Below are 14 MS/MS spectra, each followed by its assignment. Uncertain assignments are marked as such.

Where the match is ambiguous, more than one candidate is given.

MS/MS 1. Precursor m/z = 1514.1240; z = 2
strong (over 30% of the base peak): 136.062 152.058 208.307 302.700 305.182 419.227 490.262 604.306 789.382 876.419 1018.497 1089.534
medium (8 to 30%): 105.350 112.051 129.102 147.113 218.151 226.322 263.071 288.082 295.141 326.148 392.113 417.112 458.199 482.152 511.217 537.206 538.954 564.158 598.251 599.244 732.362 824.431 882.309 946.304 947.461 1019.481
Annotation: 147.113 (y1+), 218.151 (y2+), 305.182 (y3+), 419.227 (y4+), 490.262 (y5+), 604.306 (y6+), 732.362 (y8+), 789.382 (y9+), 876.419 (y10+), 947.461 (y11+), 1018.497 (y12+), 1089.534 (y13+), 288.082 (b3+), 564.158 (b5+), 129.102 (y1-H2O+), 417.112 (b4-H2O+), 946.304 (b9-NH3+), 263.071 (int(DM(+15.99))), 392.113 (int(DM(+15.99)E)), 598.251 (int(PQQED))
Best match: GDDM(+15.99)EVDNAPLS(+79.97)PQQEDAAASGGANANSAK with an M+1 precursor, 0.85
Calculated mass: 3025.2244 Da
Intensity explained: 56%
Bond coverage: 14 of 29
Source protein: Y14 protein (NCU03226, Q7SGU3)
Location: 2-31
Measured neutral mass: 3026.233 Da (M+1 peak)

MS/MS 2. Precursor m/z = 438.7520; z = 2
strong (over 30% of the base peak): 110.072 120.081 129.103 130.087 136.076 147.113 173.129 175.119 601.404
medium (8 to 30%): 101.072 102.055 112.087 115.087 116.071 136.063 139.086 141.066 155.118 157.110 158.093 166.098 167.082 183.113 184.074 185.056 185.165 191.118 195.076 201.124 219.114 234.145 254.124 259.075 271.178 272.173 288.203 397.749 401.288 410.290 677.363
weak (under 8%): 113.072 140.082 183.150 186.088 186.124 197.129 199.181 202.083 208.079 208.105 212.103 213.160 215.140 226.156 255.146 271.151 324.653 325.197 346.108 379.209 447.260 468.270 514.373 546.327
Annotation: 175.119 (y1+), 288.203 (y2+), 401.288 (y3+), 514.373 (y4+), 601.404 (y5+), 157.110 (y1-H2O+), 158.093 (y1-NH3+), 271.178 (y2-NH3+), 212.103 (b2-CH4SO+), 259.075 (b2-NH3+), 346.108 (b3-NH3+), 101.072 (a1+), 112.087 (imm(R-NH3))
Best match: QM(+15.99)SLLLR, 0.90
Calculated mass: 875.4899 Da
Precursor mass error: -0.5 ppm
Intensity explained: 22%
Bond coverage: 5 of 6
Measured neutral mass: 875.489 Da

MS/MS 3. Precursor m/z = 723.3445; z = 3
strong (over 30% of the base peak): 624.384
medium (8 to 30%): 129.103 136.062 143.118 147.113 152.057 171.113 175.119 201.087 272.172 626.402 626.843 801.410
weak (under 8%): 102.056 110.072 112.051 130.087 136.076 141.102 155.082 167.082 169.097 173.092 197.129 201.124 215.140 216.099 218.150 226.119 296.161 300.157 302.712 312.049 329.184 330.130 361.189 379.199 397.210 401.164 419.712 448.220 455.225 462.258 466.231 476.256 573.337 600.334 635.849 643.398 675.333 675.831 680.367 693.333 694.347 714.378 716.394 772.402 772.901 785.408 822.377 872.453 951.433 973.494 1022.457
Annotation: 147.113 (y1+), 218.150 (y2+), 171.113 (b2+), 300.157 (b3+), 694.347 (b7+), 129.103 (y1-H2O+), 130.087 (y1-NH3+), 201.124 (y2-NH3+), 329.184 (y3-H2O+), 600.334 (y6-H3PO4+), 714.378 (y7-H3PO4+), 801.410 (y8-H3PO4+), 872.453 (y9-H3PO4+), 973.494 (y10-H3PO4+), 785.408 (y16-H3PO4++), 143.118 (a2+), 102.056 (imm(E))
Best match: VAEEAPPTTSLTASNAS(+79.97)LEAK with an M+1 precursor, 0.85; VAEEAPPTTSLTAS(+79.97)NASLEAK with an M+1 precursor, 0.10
Positional isomers that this scan does not fully resolve.
Calculated mass: 2166.0093 Da
Intensity explained: 22%
Bond coverage: 5 of 20
Source protein: Glucan synthesis regulatory protein (cot-2, P38678)
Location: 441-461
Measured neutral mass: 2167.012 Da (M+1 peak)

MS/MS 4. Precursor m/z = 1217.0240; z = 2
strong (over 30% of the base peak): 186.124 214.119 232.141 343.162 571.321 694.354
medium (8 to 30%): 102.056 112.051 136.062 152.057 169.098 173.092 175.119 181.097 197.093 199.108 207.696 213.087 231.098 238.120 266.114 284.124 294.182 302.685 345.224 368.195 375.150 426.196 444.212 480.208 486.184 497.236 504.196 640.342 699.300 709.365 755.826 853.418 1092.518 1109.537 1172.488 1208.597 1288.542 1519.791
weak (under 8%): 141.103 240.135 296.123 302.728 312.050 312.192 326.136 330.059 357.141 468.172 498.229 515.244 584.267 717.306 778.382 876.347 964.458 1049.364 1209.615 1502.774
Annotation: 175.119 (y1+), 232.141 (y2+), 345.224 (y3+), 571.321 (y5+), 1049.364 (y9+), 214.119 (b2+), 343.162 (b3+), 444.212 (b4+), 515.244 (b5+), 717.306 (b7+), 640.342 (y6-H3PO4+), 197.093 (b2-NH3+), 326.136 (b3-NH3+), 426.196 (b4-H2O+), 497.236 (b5-H2O+), 584.267 (b6-H2O+), 699.300 (b7-H2O+), 186.124 (a2+), 173.092 (int(TA)), 181.097 (int(PT-H2O)), 199.108 (int(PT)), 213.087 (int(DP)), 231.098 (int(ET)), 294.182 (int(PTI-H2O)), 312.192 (int(PTI)), 375.150 (int(TASD)), 102.056 (imm(E))
Best match: NVETASDPTIVQQGS(+79.97)SS(+79.97)PELGR with an M+1 precursor, 0.50; NVETASDPTIVQQGSS(+79.97)S(+79.97)PELGR with an M+1 precursor, 0.40
Positional isomers that this scan does not fully resolve.
Source protein: Uncharacterized protein (NCU01283, V5IMD1)
Location: 1226-1247
Measured neutral mass: 2432.033 Da (M+1 peak)

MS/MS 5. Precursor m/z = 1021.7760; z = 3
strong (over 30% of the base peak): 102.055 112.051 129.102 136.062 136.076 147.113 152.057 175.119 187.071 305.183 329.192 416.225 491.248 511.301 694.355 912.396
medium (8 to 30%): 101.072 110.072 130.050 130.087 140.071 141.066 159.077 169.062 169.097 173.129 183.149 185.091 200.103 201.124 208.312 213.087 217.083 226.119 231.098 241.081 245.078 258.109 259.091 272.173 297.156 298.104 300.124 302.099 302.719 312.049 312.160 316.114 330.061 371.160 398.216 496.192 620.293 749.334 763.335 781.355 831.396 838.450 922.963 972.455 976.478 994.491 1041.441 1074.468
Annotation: -
Best match: unassigned
Measured neutral mass: 3062.306 Da

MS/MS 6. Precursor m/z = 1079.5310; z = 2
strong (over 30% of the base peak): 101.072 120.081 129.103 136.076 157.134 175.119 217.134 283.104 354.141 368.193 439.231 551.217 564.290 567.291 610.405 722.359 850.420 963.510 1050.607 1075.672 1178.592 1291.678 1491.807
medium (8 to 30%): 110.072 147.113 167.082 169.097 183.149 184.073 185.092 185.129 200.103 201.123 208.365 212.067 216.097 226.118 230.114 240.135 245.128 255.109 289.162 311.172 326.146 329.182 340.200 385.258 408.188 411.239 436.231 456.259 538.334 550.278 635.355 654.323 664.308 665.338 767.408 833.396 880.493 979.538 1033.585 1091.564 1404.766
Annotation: 175.119 (y1+), 289.162 (y2+), 436.231 (y3+), 564.290 (y5+), 665.338 (y6+), 722.359 (y7+), 850.420 (y8+), 963.510 (y9+), 1091.564 (y10+), 1178.592 (y11+), 1291.678 (y12+), 1404.766 (y13+), 1491.807 (y14+), 833.396 (y8-NH3+), 240.135 (b3-H3PO4+), 368.193 (b5-H3PO4+), 439.231 (b6-H3PO4+), 567.291 (b7-H3PO4+), 654.323 (b8-H3PO4+), 767.408 (b9-H3PO4+), 880.493 (b10-H3PO4+), 200.103 (int(AQ)), 201.123 (int(SL)), 216.097 (int(QS)), 230.114 (int(TGA)), 311.172 (int(QSL-H2O)), 329.182 (int(QSL)), 101.072 (imm(Q)), 120.081 (imm(F))
Best match: LS(+79.97)GGAAQSLLSQLQGTGAFNR with an M+2 precursor, 0.98
Calculated mass: 2155.0423 Da
Intensity explained: 51%
Bond coverage: 13 of 20
Source protein: 26S proteasome regulatory subunit RPN2 (rpn-2, Q7S0G3)
Location: 1077-1097
Measured neutral mass: 2157.047 Da (M+2 peak)

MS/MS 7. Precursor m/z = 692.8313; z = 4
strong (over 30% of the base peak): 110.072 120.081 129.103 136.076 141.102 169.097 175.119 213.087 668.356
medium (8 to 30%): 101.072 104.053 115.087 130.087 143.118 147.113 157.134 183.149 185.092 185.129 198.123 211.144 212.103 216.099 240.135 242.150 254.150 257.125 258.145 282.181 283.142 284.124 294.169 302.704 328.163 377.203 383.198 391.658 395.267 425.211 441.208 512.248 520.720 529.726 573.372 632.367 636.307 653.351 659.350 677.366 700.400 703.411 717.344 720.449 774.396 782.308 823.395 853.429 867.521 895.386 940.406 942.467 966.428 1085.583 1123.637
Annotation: 147.113 (y1+), 377.203 (y3+), 632.367 (y6+), 703.411 (y7+), 1085.583 (y11+), 294.169 (b2+), 129.103 (y1-H2O+), 130.087 (y1-NH3+), 258.145 (y2-H2O+), 529.726 (b9-H2O++), 242.150 (int(AVA)), 284.124 (int(PDA)), 101.072 (imm(Q)), 104.053 (imm(M)), 110.072 (imm(H)), 120.081 (imm(F))
Best match: RHSGLDQT(+79.97)TINTMFPDAVAAIATEK with an M+1 precursor, 0.15; RHS(+79.97)GLDQTTINTMFPDAVAAIATEK with an M+1 precursor, 0.15; RHSGLDQT(+79.97)TIN(+0.98)TMFPDAVAAIATEK, 0.10; RHSGLDQTT(+79.97)INTMFPDAVAAIATEK with an M+1 precursor, 0.10
Measured neutral mass: 2767.296 Da (M+1 peak)

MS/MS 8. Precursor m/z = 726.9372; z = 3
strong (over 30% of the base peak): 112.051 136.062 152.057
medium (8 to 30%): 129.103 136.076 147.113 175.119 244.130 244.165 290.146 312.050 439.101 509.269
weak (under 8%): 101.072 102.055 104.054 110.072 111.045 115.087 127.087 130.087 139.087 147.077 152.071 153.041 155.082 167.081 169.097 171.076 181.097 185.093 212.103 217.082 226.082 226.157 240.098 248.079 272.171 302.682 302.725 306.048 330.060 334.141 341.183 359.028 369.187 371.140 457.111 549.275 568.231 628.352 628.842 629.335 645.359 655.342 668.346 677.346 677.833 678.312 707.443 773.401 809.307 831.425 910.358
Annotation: 175.119 (y1+), 290.146 (y2+), 568.231 (y4+), 809.307 (y7-H3PO4+), 910.358 (y8-H3PO4+), 240.098 (b2-NH3+), 371.140 (b3-NH3+), 101.072 (a1+), 104.054 (imm(M)), 136.076 (imm(Y))
Best match: QQMYSNTTTDTGS(+79.97)DYDDR with an M+1 precursor, 0.55
Measured neutral mass: 2177.790 Da (M+1 peak)

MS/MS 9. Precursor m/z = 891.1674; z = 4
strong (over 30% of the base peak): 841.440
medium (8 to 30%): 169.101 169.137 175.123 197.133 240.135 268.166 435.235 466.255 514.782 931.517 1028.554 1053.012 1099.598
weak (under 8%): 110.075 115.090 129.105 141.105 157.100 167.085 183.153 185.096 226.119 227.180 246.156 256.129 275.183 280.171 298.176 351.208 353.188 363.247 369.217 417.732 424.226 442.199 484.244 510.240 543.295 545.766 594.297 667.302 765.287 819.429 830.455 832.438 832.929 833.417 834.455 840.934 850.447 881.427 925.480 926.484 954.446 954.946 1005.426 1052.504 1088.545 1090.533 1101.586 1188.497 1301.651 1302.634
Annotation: -
Best match: unknown
Measured neutral mass: 3560.640 Da

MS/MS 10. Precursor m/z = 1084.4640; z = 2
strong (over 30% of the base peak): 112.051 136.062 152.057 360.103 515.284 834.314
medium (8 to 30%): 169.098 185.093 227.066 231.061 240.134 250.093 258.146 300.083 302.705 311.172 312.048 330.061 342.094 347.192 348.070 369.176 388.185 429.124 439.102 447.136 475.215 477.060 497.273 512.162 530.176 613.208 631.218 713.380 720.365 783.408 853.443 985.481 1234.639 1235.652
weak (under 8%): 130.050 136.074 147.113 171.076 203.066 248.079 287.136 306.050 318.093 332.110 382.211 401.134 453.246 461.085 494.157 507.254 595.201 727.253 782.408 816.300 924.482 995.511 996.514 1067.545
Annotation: -
Best match: unknown
Measured neutral mass: 2166.913 Da

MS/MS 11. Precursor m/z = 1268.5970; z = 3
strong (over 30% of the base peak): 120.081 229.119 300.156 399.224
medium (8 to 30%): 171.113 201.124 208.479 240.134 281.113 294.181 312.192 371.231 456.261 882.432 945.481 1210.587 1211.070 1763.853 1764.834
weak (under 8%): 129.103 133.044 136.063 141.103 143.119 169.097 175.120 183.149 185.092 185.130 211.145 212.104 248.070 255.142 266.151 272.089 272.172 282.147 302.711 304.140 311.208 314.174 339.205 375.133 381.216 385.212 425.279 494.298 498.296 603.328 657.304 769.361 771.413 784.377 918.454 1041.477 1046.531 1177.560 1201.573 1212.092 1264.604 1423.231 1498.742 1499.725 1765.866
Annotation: 175.120 (y1+), 272.172 (y2+), 456.261 (y4+), 603.328 (y5+), 945.481 (y9+), 1046.531 (y10+), 1177.560 (y11+), 1264.604 (y12+), 229.119 (b2+), 300.156 (b3+), 399.224 (b4+), 498.296 (b5+), 255.142 (y2-NH3+), 784.377 (y15-H3PO4++), 1763.853 (y17-H3PO4+), 882.432 (y17-H3PO4++), 1041.477 (y20-H3PO4++), 1210.587 (y24-H3PO4++), 282.147 (b3-H2O+), 381.216 (b4-H2O+), 201.124 (a2+), 371.231 (a4+), 141.103 (int(PA-CO)), 143.119 (int(AV-CO)), 169.097 (int(PA)), 171.113 (int(AV)), 183.149 (int(PL-CO)), 185.092 (int(SP)), 185.130 (int(LA)), 211.145 (int(PL)), 240.134 (int(PAA)), 248.070 (int(C(+57.02)S)), 294.181 (int(PLT-H2O)), 312.192 (int(PLT)), 314.174 (int(VVD)), 339.205 (int(PAAV)), 375.133 (int(VDC(+57.02))), 385.212 (int(AVVD)), 425.279 (int(PLTL)), 120.081 (imm(F)), 133.044 (imm(C(cam)))
Best match: DLAVVDC(+57.02)SPLTLPAAVSC(+57.02)APVS(+79.97)PHSMTPSSAFPSPR with an M+2 precursor, 0.90
Calculated mass: 3800.7613 Da
Intensity explained: 82%
Bond coverage: 12 of 35
Source protein: Cell wall proline rich protein (NCU02637, Q7SDA9)
Location: 771-806
Measured neutral mass: 3802.769 Da (M+2 peak)

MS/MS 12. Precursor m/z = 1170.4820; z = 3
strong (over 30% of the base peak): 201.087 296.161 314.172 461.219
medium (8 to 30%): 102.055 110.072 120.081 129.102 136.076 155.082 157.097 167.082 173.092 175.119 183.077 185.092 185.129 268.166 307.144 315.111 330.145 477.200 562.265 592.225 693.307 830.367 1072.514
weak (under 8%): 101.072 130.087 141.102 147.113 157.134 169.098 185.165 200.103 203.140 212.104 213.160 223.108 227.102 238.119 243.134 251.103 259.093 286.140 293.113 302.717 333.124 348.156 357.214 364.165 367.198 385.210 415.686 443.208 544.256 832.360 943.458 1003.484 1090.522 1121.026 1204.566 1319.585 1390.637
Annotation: 147.113 (y1+), 307.144 (y2+), 364.165 (y3+), 461.219 (y4+), 562.265 (y5+), 693.307 (y6+), 830.367 (y7+), 415.686 (y7++), 943.458 (y8+), 1090.522 (y9+), 1204.566 (y10+), 1319.585 (y11+), 1390.637 (y12+), 201.087 (b2+), 314.172 (b3+), 385.210 (b4+), 129.102 (y1-H2O+), 130.087 (y1-NH3+), 443.208 (y4-H2O+), 544.256 (y5-H2O+), 1072.514 (y9-H2O+), 183.077 (b2-H2O+), 296.161 (b3-H2O+), 367.198 (b4-H2O+), 102.055 (a1+), 173.092 (a2+), 357.214 (a4+), 141.102 (int(AP-CO)), 155.082 (int(PG)), 157.134 (int(AL-CO)), 169.098 (int(AP)), 185.129 (int(AL)), 200.103 (int(AQ)), 259.093 (int(EE)), 293.113 (int(YE)), 315.111 (int(PGC(+57.02))), 101.072 (imm(Q)), 110.072 (imm(H)), 120.081 (imm(F)), 136.076 (imm(Y))
Best match: EALAPS(+79.97)YEDGESTTEEEAQADNFIHMTPGC(+57.02)K with an M+2 precursor, 0.30; EALAPSYEDGES(+79.97)TTEEEAQADNFIHMTPGC(+57.02)K with an M+2 precursor, 0.25; EALAPSYEDGESTT(+79.97)EEEAQADNFIHMTPGC(+57.02)K with an M+2 precursor, 0.20; EALAPSYEDGEST(+79.97)TEEEAQADNFIHMTPGC(+57.02)K with an M+2 precursor, 0.15
Positional isomers that this scan does not fully resolve.
Source protein: Orotidine 5'-phosphate decarboxylase (pyr-4, P05035)
Location: 299-329
Measured neutral mass: 3508.424 Da (M+2 peak)

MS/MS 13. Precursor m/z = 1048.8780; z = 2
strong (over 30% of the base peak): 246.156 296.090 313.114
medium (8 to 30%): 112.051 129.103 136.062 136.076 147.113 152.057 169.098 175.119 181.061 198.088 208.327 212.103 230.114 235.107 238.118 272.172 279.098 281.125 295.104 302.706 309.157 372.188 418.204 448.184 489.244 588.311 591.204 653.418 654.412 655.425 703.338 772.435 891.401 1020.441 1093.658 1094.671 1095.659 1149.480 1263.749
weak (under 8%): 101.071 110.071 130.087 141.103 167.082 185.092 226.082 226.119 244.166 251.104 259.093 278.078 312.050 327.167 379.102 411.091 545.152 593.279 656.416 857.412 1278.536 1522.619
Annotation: 175.119 (y1+), 246.156 (y2+), 418.204 (y4+), 489.244 (y5+), 588.311 (y6+), 703.338 (y7+), 891.401 (y9+), 1020.441 (y10+), 1149.480 (y11+), 1278.536 (y12+), 411.091 (b3+), 198.088 (b2-H3PO4+), 313.114 (b3-H3PO4+), 591.204 (b5-H3PO4+), 251.104 (int(DY-CO)), 259.093 (int(EE)), 279.098 (int(DY)), 101.071 (imm(Q)), 136.076 (imm(Y))
Best match: S(+79.97)QDYDEEEEGMDVAGDAR with an M+1 precursor, 0.99
Calculated mass: 2094.7361 Da
Intensity explained: 45%
Bond coverage: 11 of 17
Source protein: Protein kinase domain-containing protein (stk-19, Q7S434)
Location: 1016-1033
Measured neutral mass: 2095.741 Da (M+1 peak)

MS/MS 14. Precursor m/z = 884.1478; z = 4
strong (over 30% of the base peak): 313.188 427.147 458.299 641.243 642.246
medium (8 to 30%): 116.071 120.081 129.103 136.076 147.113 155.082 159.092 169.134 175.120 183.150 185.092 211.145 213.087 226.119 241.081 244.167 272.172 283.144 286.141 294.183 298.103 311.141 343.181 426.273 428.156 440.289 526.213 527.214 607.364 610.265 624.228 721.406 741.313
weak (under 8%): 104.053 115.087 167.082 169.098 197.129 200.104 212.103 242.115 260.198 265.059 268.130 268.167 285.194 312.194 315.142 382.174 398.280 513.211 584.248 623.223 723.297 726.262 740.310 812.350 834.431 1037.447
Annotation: 116.071 (y1+), 726.262 (y6+), 311.141 (b2+), 382.174 (b3+), 185.092 (y2-H3PO4+), 265.059 (y2-H2O+), 286.141 (y3-H3PO4+), 283.144 (a2+), 104.053 (imm(M)), 120.081 (imm(F)), 136.076 (imm(Y))
Best match: YFATTAAAQATGPLM(+15.99)GAATEAGNPVPSGGEPMNTS(+79.97)P with an M+2 precursor, 0.55
Measured neutral mass: 3532.562 Da (M+2 peak)

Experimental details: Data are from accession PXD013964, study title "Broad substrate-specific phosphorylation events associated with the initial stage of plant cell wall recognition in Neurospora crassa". The specimen is from Neurospora crassa. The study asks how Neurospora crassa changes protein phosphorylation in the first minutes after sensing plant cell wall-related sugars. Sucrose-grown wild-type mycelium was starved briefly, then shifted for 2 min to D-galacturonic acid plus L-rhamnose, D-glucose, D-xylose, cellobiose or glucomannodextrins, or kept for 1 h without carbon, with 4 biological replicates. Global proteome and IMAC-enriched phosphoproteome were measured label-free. Digestion: trypsin. Instrument = Q Exactive.